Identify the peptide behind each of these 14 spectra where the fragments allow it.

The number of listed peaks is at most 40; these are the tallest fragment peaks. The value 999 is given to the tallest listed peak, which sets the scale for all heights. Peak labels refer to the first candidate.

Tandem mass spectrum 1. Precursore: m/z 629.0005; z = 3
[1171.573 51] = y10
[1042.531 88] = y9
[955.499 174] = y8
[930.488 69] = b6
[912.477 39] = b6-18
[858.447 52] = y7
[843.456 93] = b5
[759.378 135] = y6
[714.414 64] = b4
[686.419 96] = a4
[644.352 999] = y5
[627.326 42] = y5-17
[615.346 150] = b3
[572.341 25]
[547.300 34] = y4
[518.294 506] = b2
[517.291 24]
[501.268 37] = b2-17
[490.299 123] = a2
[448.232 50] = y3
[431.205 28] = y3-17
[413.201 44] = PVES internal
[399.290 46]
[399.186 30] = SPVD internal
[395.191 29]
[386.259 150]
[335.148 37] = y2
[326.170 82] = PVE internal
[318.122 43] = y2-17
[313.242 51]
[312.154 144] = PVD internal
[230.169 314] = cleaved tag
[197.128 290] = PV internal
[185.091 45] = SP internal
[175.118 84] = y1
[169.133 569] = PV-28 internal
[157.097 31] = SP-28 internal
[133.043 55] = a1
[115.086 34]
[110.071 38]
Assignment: C[Carbamidomethyl]K[TMT6plex]PVESPVDPVIC[Carbamidomethyl]R
Confidence: almost certain, 99%
Residues the ladder does not order: C1-K2

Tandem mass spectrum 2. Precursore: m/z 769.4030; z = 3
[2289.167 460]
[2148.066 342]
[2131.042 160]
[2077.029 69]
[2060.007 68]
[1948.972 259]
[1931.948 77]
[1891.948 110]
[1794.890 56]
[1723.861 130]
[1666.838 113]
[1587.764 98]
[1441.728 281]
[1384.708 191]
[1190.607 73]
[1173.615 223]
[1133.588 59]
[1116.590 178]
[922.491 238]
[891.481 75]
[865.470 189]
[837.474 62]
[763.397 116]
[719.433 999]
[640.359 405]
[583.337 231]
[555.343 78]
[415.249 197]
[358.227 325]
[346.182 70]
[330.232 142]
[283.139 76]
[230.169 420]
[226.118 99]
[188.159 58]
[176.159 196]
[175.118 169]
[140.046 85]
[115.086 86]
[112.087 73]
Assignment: none found

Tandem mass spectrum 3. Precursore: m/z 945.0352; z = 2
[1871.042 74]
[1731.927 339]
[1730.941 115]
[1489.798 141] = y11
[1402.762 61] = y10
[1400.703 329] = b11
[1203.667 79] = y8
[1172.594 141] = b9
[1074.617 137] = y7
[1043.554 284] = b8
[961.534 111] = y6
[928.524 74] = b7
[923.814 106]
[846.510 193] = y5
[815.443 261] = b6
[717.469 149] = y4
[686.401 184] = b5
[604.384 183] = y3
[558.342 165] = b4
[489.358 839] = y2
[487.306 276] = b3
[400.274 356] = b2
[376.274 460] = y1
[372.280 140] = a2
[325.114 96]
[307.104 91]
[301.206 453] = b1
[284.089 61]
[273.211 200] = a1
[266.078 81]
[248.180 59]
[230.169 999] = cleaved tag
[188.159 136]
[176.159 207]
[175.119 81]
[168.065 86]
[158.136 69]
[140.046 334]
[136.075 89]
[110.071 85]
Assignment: [TMT6plex]-AVSAQELDELDLK[TMT6plex]
Confidence: almost certain, 99%
Peptide ends: one end was not made by the enzyme
Residues the ladder does not order: none

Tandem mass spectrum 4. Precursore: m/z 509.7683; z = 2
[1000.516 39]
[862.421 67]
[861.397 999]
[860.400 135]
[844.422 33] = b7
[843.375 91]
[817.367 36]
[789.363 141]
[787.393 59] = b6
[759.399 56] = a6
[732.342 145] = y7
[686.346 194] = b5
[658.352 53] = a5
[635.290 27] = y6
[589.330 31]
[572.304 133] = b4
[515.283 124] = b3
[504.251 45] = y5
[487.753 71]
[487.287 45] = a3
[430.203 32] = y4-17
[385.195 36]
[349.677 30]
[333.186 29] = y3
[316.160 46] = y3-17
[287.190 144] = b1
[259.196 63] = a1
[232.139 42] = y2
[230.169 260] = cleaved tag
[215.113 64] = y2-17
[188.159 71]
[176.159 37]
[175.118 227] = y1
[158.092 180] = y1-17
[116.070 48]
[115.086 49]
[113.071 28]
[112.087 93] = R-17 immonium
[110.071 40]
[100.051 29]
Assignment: [TMT6plex]-GPMGNTGR
Confidence: almost certain, 99%
Residues the ladder does not order: none

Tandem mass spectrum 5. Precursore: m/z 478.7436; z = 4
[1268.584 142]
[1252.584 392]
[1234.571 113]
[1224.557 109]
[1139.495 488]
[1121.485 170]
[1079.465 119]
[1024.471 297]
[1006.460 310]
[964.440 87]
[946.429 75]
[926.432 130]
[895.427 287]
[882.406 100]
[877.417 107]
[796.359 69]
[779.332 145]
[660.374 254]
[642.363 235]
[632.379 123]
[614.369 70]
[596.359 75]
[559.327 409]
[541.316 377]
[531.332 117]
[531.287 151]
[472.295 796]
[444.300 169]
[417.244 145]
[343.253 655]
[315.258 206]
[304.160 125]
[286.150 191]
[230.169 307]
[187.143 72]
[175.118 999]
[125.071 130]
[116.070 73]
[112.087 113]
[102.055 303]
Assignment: unidentified

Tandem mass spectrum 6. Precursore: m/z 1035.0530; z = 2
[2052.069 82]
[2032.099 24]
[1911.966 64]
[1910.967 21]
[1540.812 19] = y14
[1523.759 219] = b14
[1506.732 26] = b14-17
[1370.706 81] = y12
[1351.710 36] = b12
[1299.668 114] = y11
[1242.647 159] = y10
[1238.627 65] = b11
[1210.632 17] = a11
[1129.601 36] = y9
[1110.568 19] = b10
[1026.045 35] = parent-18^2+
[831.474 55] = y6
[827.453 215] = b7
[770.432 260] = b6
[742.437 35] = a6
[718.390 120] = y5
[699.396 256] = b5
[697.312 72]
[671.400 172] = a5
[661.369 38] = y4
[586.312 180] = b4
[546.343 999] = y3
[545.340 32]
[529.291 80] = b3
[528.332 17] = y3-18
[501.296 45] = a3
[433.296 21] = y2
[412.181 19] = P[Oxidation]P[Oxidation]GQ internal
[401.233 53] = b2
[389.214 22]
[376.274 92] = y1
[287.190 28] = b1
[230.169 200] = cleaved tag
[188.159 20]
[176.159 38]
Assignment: [TMT6plex]-GNQGIAGP[Oxidation]P[Oxidation]GQIGDP[Oxidation]GK[TMT6plex]
Confidence: more likely than not, 75%

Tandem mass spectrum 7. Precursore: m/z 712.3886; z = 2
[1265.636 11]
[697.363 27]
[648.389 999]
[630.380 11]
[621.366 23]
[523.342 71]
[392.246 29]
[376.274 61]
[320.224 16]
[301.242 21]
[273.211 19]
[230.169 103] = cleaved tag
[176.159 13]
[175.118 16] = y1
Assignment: [TMT6plex]-NNGYAISTPTR as its M+1 isotope
Confidence: about even, 55%

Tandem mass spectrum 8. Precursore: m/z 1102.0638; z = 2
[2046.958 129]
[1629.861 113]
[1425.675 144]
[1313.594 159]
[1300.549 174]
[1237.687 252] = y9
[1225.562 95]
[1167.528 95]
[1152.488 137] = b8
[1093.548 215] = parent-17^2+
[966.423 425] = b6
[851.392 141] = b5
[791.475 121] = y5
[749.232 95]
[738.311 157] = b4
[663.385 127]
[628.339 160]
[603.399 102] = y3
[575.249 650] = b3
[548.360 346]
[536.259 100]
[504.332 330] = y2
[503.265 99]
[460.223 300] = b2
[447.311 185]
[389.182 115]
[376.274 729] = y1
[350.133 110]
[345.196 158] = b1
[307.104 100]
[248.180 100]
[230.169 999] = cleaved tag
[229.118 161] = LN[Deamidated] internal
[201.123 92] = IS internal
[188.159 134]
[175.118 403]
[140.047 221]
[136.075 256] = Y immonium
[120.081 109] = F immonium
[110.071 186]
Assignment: [TMT6plex]-DDDYLN[Deamidated]GEFISTVQK[TMT6plex]
Confidence: highly likely, 90%
Residues the ladder does not order: G7-E8, F9-I10, S11-T12

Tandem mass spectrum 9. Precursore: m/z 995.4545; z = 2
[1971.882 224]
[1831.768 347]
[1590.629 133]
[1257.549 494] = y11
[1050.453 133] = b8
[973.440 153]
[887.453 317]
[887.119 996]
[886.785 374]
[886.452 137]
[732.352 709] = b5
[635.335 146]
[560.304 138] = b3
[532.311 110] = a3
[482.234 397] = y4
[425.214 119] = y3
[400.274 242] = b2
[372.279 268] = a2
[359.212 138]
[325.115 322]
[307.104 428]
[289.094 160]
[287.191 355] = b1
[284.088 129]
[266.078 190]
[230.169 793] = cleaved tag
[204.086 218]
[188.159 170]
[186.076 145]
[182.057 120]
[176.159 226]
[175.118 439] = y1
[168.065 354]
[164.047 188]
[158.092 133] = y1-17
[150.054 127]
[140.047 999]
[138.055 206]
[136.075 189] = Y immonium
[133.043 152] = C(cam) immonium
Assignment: [TMT6plex]-GLC[Carbamidomethyl]GN[Deamidated]GTC[Carbamidomethyl]INTEGSYR as its M+1 isotope
Confidence: more likely than not, 80%

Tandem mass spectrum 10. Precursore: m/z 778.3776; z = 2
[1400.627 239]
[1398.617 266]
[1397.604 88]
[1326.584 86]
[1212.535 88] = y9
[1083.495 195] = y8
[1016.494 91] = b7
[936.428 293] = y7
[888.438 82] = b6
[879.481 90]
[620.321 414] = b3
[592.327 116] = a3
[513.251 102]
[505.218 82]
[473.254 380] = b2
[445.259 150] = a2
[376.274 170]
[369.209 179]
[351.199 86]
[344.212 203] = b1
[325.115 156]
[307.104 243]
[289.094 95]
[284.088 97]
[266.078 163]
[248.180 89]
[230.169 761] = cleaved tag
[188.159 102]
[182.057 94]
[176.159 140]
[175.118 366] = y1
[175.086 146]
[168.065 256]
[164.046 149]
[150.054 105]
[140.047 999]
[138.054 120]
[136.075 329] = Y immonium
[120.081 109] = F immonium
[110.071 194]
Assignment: [TMT6plex]-NEFPGNQW[Oxidation]YR
Confidence: more likely than not, 70%

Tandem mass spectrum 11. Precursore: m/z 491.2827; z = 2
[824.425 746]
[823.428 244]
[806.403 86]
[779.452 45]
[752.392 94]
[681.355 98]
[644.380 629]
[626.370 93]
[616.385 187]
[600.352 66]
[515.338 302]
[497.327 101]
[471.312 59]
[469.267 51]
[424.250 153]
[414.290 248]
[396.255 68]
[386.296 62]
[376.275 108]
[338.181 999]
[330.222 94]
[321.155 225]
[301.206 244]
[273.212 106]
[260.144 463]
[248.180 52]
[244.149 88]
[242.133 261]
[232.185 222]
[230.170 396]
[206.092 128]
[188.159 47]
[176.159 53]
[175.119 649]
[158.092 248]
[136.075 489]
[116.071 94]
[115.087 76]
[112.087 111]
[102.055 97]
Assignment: unassigned

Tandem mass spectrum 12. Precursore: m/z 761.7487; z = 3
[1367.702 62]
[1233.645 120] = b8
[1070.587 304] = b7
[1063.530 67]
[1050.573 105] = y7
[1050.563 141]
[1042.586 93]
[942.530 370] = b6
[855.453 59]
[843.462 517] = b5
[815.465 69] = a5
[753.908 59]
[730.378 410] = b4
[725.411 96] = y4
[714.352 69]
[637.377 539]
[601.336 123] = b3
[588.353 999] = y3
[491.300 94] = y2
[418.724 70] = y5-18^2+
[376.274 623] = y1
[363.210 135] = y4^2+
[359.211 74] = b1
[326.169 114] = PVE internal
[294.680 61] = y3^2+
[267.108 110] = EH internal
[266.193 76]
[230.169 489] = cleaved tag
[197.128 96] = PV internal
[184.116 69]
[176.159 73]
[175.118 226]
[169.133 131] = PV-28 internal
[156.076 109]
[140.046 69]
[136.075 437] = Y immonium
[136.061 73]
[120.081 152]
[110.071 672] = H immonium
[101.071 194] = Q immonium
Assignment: [TMT6plex]-ELQ[Deamidated]ELVQYPVEHPDK[TMT6plex]
Confidence: almost certain, 98%
Residues the ladder does not order: L2-Q3, P9-E11

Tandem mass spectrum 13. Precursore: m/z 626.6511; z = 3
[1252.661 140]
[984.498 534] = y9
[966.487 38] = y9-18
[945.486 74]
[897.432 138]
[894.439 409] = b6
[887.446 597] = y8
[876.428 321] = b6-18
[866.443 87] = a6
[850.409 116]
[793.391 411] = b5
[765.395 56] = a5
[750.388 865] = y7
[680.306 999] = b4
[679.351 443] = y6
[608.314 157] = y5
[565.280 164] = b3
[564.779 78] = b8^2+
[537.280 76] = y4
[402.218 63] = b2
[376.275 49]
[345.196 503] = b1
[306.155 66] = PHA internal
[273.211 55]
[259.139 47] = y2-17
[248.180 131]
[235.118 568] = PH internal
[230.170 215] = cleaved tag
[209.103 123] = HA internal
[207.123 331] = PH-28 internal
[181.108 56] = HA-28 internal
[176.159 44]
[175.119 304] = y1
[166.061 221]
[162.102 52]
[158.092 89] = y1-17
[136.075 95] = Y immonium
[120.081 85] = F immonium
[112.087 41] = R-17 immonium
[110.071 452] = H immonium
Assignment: [TMT6plex]-N[Deamidated]GYDLTPHAAANFTR
Confidence: almost certain, 99%
Residues the ladder does not order: N12-T14

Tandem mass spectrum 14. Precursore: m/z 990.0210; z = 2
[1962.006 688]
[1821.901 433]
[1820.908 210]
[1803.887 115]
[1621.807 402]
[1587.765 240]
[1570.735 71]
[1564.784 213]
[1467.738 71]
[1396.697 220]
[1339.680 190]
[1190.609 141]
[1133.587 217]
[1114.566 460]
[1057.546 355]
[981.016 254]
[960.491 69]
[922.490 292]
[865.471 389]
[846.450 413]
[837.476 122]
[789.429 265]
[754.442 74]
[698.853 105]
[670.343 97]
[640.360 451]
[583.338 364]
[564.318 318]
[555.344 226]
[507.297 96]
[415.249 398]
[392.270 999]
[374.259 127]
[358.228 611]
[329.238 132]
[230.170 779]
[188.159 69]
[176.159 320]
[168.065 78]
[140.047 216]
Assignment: no peptide assigned

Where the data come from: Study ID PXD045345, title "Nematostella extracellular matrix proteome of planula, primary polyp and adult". This one is from Nematostella vectensis. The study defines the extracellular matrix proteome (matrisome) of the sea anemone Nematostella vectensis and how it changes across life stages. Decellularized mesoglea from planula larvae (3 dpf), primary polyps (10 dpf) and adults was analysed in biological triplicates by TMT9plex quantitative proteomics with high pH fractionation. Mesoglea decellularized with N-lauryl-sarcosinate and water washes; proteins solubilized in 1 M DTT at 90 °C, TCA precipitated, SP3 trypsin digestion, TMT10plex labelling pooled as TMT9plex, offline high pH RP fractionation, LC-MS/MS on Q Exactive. Protease used: trypsin. Instrument: Q Exactive.